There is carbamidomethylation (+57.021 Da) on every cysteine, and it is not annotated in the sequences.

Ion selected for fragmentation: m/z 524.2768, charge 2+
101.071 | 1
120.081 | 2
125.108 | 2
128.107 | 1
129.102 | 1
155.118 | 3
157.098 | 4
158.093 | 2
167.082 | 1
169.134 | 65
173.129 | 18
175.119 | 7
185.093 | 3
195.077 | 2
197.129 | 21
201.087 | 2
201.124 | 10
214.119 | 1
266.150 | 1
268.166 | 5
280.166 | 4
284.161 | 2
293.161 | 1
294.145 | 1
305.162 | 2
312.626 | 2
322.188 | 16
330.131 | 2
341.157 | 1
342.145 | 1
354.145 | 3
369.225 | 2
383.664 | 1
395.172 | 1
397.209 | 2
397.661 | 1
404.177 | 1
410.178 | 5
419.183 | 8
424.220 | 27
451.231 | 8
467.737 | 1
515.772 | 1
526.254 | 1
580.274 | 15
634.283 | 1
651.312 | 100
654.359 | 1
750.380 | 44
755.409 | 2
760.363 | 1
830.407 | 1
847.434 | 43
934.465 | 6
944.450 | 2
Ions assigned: 651.312 [y5], 169.134 [internal PV-CO], 750.380 [y6], 847.434 [y7], 424.220 [y7 2+], 197.129 [internal PV], 173.129 [a2], 322.188 [y2], 580.274 [y4], 201.124 [b2], 451.231 [y3], 175.119 [y1], 934.465 [y8], 268.166 [internal PVA], 280.166 [b3-H2O], 157.098 [internal SP-CO], 185.093 [internal SP], 120.081 [Imm-F], 284.161 [internal SPV], 158.093 [y1-NH3], 305.162 [y2-NH3], 330.131 [internal AEE], 397.209 [internal PVAE], 201.087 [internal AE], 830.407 [y7-NH3], 467.737 [y8 2+], 526.254 [internal PVAEE], 634.283 [y5-NH3], 167.082 [internal SP-H2O], 266.150 [internal SPV-H2O]
Plausible peptides:
1) LSPVAEEFR [secure]
Monoisotopic mass: 1046.5397 Da; Precursor error: -0.6 ppm; Bonds covered: 8 of 8; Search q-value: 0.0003; Species: Mus musculus

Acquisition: The origin of the sample is Mus musculus. Conditions of this sample: material: blood plasma. Protein cleavage by trypsin. The spectra were recorded with HCD fragmentation.